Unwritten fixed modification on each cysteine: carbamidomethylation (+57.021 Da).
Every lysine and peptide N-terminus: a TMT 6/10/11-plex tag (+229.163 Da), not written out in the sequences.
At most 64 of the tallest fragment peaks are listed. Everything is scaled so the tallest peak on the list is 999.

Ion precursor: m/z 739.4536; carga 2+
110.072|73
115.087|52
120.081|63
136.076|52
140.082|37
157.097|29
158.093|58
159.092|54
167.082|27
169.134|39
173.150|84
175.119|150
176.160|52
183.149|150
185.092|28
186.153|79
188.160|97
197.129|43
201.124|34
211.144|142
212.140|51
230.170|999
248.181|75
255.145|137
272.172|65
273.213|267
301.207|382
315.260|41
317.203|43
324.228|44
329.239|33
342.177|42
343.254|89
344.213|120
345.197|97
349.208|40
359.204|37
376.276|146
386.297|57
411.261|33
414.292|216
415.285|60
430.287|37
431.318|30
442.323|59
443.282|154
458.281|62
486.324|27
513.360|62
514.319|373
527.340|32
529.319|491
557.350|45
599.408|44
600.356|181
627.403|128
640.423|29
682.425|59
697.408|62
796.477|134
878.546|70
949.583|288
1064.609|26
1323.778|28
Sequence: ALDAPVPLISPR (confidence 0.99)
Molecular formula: C65[13C]4H117N16[15N]O18 | Calculated monoisotopic mass: 1476.8867 Da | Precursor mass error: +4.0 ppm | Share of listed intensity explained: 56% | Bonds covered: 9 of 11 | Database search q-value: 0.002 | Protein match: Guanylate-binding protein N-terminal domain-containing protein (EHUX00137_LOCUS37742, A0A7S3TFN0) | Order not fixed by the main ion series: P7-I9
Labelled peaks:
m/z 158.09: y1-NH3
m/z 175.12: y1
m/z 230.17: cleaved tag
m/z 255.15: y2-NH3
m/z 272.17: y2
m/z 273.21: a1
m/z 301.21: b1
m/z 324.23: int PLI
m/z 342.18: y3-NH3
m/z 359.20: y3
m/z 386.30: a2
m/z 411.26: int PLIS
m/z 414.29: b2
m/z 529.32: b3
m/z 600.36: b4
m/z 682.43: y6
m/z 697.41: b5
m/z 796.48: b6
m/z 878.55: y8
m/z 949.58: y9
m/z 1064.61: y10

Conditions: The sample derives from Emiliania huxleyi. The proteins had been digested by trypsin. Acquisition details: instrument Q Exactive HF, fragmentation HCD.